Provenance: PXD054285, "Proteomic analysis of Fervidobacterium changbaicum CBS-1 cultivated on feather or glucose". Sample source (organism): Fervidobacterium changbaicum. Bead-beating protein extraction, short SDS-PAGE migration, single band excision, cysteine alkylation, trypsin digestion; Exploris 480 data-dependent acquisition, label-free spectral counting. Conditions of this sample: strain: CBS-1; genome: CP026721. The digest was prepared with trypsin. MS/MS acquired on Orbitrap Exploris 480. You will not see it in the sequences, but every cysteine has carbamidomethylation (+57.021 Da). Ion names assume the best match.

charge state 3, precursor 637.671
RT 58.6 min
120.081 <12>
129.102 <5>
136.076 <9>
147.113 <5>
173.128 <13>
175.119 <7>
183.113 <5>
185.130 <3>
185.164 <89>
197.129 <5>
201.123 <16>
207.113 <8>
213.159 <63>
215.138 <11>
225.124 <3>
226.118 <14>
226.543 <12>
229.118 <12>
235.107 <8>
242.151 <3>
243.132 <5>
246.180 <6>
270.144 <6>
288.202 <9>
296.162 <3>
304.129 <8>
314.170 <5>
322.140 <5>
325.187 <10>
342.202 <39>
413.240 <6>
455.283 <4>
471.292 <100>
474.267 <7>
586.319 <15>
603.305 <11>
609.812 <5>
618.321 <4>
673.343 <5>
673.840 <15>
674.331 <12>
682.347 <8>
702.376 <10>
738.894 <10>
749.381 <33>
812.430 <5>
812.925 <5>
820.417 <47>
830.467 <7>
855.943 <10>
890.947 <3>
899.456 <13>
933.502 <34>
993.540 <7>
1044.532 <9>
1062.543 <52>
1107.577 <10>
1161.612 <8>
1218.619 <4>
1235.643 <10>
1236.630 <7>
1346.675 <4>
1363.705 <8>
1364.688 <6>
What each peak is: 175.119 = y_1 +R | 288.202 = y_2 +L | 474.267 = y_4 +GE | 603.305 = y_5 +E | 702.376 = y_6 +V | 830.467 = y_7 +K | 993.540 = y_8 +Y | 1107.577 = y_9 +N | 1235.643 = y_10 +Q | 618.321 = y_10(2+) | 1363.705 = y_11 +Q | 682.347 = y_11(2+) | 738.894 = y_12(2+) +I | 812.430 = y_13(2+) +F | 855.943 = y_14(2+) +S | 899.456 = y_15(2+) +S | 201.123 = b_2 +IS | 1218.619 = y_10-NH3 | 609.812 = y_10-NH3(2+) | 1346.675 = y_11-NH3 | 673.343 = y_11-H2O(2+) | 673.840 = y_11-NH3(2+) | 890.947 = y_15-NH3(2+) | 183.113 = b_2-H2O | 270.144 = b_3-H2O | 173.128 = a_2 | 304.129 = internal SSF-H2O | 322.140 = internal SSF | 120.081 = Imm-F | 136.076 = Imm-Y | 812.925 = y_13(2+) M+1
First choice: ISSFIQQNYKVEGELR
Conf.: secure
Competing matches: none close
Elemental formula: C85H135N23O27; Explained intensity: 28%; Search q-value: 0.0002; Source protein: Small ribosomal subunit protein uS13 (rpsM, A0ABX5QRF7); Position in protein: 56-71
Probable second peptide in the scan: IVELAYDPQVK, charge 2, m/z 637.85; its peaks: 147.113 = y_1 | 213.159 = b_2 | 246.180 = y_2 | 342.202 = b_3 | 455.283 = b_4 | 471.292 = y_4 | 586.319 = y_5 | 749.381 = y_6 | 820.417 = y_7 | 933.502 = y_8 | 1062.543 = y_9 | 1161.612 = y_10